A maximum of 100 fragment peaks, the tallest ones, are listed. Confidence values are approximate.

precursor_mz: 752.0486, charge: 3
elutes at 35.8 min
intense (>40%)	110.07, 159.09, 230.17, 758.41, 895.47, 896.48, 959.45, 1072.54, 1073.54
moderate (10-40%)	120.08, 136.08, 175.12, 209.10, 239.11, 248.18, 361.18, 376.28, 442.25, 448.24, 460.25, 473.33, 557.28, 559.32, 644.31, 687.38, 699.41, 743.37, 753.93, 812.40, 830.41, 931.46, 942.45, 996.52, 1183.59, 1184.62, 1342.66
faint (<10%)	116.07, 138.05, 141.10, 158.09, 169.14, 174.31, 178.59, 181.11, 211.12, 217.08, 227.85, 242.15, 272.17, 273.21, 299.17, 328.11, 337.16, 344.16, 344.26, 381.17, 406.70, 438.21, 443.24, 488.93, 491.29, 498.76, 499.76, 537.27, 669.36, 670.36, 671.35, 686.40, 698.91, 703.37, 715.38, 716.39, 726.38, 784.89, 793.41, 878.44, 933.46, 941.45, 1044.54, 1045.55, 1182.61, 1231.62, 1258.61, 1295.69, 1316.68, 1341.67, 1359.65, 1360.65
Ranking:
1) (+229.16)-PDDSVSELWTHAQVVGER (confident)
Modified residues: a TMT 6/10/11-plex tag on the N-terminus | Formula: C95[13C]4H153N26[15N]O33 | Precursor error: +0.5 ppm | Matched intensity: 72% | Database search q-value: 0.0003 | From protein: Retinol-binding protein 3 (RBP3, P10745) | Position in protein: 1115-1132 | Species: Homo sapiens | Order not fixed by the main ion series: P1-D2, G16-E17
Annotated peaks: 110.07 = immonium H; 158.09 = y1-NH3; 159.09 = immonium W; 175.12 = y1; 181.11 = int HA-CO; 209.10 = int HA; 211.12 = int TH-CO; 217.08 = int SE; 230.17 = tag ion; 239.11 = int TH; 299.17 = int AQV; 337.16 = int HAQ; 344.16 = y3-NH3; 361.18 = y3; 438.21 = int THAQ; 442.25 = b2; 448.24 = y8²⁺; 460.25 = y4; 498.76 = y9²⁺; 557.28 = b3; 559.32 = y5; 644.31 = b4; 669.36 = y6-H2O; 687.38 = y6; 715.38 = a5; 743.37 = b5; 758.41 = y7; 812.40 = b6-H2O; 830.41 = b6; 878.44 = y8-NH3; 895.47 = y8; 931.46 = a7; 941.45 = b7-H2O; 942.45 = b7-H2O+i; 959.45 = b7; 996.52 = y9; 1044.54 = a8; 1045.55 = a8+i; 1072.54 = b8; 1073.54 = b8+i; 1182.61 = y10; 1258.61 = b9; 1295.69 = y11; 1341.67 = b10-H2O; 1342.66 = b10-H2O+i; 1359.65 = b10; 1360.65 = b10+i

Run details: Taxon: Homo sapiens. Experimental condition: material: vitreous humor. Enzyme: trypsin. Acquired on Orbitrap Exploris 480 with HCD.